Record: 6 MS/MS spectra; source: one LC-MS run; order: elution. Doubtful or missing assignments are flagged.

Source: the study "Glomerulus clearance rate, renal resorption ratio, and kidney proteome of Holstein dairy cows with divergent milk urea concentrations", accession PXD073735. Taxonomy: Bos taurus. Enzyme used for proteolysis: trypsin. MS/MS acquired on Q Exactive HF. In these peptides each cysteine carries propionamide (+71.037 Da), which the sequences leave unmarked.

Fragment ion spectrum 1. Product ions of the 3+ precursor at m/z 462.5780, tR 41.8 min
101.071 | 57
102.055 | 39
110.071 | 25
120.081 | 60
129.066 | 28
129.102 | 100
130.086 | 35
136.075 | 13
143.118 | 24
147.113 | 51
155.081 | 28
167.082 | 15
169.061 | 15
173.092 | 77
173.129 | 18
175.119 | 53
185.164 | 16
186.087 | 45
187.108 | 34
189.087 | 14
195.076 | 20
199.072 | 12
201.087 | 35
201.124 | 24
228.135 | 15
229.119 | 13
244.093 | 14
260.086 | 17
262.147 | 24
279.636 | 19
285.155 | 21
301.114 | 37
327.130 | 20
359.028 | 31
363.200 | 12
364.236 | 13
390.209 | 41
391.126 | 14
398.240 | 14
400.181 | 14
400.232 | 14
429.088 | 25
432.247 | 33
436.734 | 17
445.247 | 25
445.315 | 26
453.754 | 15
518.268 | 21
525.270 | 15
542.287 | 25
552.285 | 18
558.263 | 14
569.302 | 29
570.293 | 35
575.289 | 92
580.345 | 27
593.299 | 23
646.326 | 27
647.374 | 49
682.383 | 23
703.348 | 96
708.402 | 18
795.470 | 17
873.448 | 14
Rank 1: N[Deamidated]GQVIGIGAGQQSR (highly likely, 95%)
Modified residues: deamidation on N1; Monoisotopic mass: 1384.7059 Da; Species: Bos taurus
Annotated peaks:
101.071,imm Q
175.119,y1
186.087,int GAG
228.135,int GIG
262.147,y2
279.636,y5-NH3++
285.155,int GQV
301.114,b3
390.209,y3
398.240,int GQVI
400.181,b4
518.268,y4
558.263,y5-NH3
570.293,b6
575.289,y5
646.326,y6
703.348,y7
873.448,y9

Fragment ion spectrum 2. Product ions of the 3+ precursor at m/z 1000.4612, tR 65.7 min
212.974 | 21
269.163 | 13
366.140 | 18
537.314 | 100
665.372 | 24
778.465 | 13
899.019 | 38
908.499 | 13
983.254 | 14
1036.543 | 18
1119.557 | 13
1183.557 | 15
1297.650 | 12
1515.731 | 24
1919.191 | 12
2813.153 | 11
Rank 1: VNKEEEADENETEWLM[Oxidation]EEIQPPAPR (about even, 55%) or something unlisted (about even, 45%)
Annotated peaks:
269.163,y5++
537.314,y5
665.372,y6
778.465,y7
1036.543,y9
1183.557,y10

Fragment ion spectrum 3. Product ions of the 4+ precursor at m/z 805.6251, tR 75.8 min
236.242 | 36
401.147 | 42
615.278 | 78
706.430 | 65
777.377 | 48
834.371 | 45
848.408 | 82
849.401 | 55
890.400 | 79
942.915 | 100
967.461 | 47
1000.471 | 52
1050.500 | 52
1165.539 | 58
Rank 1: CPETLFQPSFIGMESAGIHETTYNSIM[Oxidation]K picked at isotope +1 (less likely, 30%) or CPETLFQPSFIGM[Oxidation]ESAGIHETTYNSIMK picked at isotope +1 (less likely, 25%) or CPETLFQPSFIGM[Oxidation]ESAGIHETTYN[Deamidated]SIMK (less likely, 5%) or something unlisted (about even, 40%)
Annotated peaks (best match):
401.147,b3
615.278,b5
890.400,b7
942.915,y17++
1050.500,b19-NH3++
1165.539,b21-NH3++

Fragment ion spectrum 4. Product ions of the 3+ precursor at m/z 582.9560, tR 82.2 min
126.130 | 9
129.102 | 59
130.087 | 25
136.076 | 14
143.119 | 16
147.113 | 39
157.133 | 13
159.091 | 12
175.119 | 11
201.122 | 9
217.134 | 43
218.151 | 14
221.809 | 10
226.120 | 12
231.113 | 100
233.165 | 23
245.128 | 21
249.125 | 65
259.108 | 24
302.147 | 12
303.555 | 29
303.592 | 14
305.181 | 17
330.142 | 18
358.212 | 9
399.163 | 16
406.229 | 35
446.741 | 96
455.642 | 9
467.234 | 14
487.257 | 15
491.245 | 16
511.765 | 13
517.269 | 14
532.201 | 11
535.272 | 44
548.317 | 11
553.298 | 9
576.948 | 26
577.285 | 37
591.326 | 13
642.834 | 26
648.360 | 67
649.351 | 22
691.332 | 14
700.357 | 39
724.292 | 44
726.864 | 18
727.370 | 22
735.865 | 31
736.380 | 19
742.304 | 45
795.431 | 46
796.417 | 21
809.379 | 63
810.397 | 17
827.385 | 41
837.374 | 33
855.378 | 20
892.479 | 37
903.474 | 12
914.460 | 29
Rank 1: EFADSLGIPFLETSAK with a sodium ion in place of a proton (+21.982 Da); the site is not settled (highly likely, 90%)
Annotated peaks:
129.102,y1-H2O
130.087,y1-NH3
147.113,y1
201.122,y2-NH3
217.134,int PF-CO
218.151,y2
245.128,int PF
249.125,a2
259.108,b2-H2O
305.181,y3
330.142,b3-H2O
358.212,int IPF
406.229,y4
446.741,y8++
487.257,int PFLE
517.269,y5-H2O
535.272,y5
576.948,precursor-H2O+++
577.285,precursor-NH3+++
648.360,y6
700.357,y13++
724.292,b7-H2O
726.864,y14-H2O++
727.370,y14-NH3++
735.865,y14++
742.304,b7
795.431,y7
827.385,a8
837.374,b8-H2O
855.378,b8
892.479,y8

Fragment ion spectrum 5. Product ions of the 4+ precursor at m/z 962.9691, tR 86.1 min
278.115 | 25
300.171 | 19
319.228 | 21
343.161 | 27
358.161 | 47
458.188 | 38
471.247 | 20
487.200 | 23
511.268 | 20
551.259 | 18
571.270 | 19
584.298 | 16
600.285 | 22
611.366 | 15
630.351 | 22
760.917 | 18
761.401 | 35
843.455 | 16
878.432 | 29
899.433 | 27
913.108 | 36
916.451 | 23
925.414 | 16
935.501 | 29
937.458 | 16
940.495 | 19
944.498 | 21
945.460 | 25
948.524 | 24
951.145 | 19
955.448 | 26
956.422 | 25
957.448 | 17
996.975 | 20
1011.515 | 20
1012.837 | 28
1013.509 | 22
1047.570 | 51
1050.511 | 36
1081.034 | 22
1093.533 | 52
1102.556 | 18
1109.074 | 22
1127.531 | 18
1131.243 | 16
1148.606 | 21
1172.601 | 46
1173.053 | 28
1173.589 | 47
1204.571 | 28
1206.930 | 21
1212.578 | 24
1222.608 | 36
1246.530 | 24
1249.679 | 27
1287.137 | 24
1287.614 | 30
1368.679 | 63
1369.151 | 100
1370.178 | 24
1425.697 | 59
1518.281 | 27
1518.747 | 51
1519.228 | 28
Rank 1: NVEDIELWLYEVEGHLASDDYGKDLTN[Deamidated]VQNLQK (less likely, 20%) or NVEDIELWLYEVEGHLASDDYGKDLTNVQNLQK picked at isotope +1 (less likely, 15%) or something unlisted (more likely than not, 65%)
Annotated peaks (best match):
343.161,b3
358.161,int EDI
458.188,b4
471.247,int DIEL
487.200,int EDIE
571.270,b5
630.351,y5
761.401,y13++
913.108,y24+++
955.448,y17++
996.975,b17-H2O++
1012.837,y26+++
1050.511,y27+++
1093.533,y28+++
1131.243,y29+++
1173.589,y10
1212.578,y31+++
1287.614,y23++
1369.151,y24++
1425.697,y25++
1518.747,y26++

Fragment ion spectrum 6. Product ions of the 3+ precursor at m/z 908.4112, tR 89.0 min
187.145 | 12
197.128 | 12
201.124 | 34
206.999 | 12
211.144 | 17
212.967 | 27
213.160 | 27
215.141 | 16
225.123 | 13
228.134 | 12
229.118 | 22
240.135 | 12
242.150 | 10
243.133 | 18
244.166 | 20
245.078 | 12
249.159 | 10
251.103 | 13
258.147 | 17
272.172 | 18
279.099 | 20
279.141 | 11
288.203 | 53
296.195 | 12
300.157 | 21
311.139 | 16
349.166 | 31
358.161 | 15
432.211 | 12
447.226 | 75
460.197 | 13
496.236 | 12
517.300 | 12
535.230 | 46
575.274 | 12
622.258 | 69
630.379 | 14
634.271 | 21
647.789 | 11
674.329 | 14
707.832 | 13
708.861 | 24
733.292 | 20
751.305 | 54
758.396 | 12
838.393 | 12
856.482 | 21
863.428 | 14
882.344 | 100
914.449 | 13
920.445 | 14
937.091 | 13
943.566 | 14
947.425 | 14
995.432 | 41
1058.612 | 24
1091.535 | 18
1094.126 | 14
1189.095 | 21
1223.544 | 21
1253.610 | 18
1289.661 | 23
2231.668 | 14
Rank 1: YDTSYFVEYFALDLLMESGECR picked at isotope +1 (highly likely, 90%)
Modified residues: only the fixed ones; Monoisotopic mass: 2721.1979 Da; Species: Bos taurus
Annotated peaks:
251.103,a2
279.099,b2
300.157,int ALD
349.166,y2
447.226,int FALD
460.197,y3-H2O
535.230,y4
622.258,y5
733.292,y6-H2O
751.305,y6
882.344,y7
995.432,y8
1223.544,y10